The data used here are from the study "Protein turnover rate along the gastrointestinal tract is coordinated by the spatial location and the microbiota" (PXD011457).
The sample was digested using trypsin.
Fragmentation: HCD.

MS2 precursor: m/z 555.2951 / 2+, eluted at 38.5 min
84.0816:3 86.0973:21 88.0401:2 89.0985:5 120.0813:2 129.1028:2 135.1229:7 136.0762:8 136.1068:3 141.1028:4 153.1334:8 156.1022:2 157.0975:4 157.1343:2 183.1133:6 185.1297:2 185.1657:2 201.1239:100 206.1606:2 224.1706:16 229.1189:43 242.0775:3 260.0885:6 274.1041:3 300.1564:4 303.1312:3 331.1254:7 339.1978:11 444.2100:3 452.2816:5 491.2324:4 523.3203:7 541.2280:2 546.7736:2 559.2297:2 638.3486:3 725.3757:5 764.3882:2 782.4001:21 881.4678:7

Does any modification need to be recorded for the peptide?
Yes. What should be reported: a heavy SILAC label on K11.

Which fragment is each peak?
86.10 [L/I immonium]; 88.04 [a1]; 129.10 [int VG-CO]; 135.12 [y1-H2O]; 136.11 [y1-NH3]; 153.13 [y1]; 157.10 [int VG]; 157.13 [int AL-CO]; 185.13 [int AL]; 201.12 [a2]; 206.16 [y2-H2O]; 224.17 [y2]; 229.12 [b2]; 242.08 [int GSD-H2O]; 260.09 [int GSD]; 274.10 [int SDA]; 300.16 [int DAL]; 331.13 [int GSDA]; 339.20 [y3]; 452.28 [y4]; 523.32 [y5]; 638.35 [y6]; 725.38 [y7]; 764.39 [y8-H2O]; 782.40 [y8]; 881.47 [y9]

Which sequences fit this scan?
DLVGSDALDAK[+6.0201] 0.99

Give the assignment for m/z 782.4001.
Ion y8 is the peak at m/z 782.4001: the last 8 residues (GSDALDAK), charge 1+.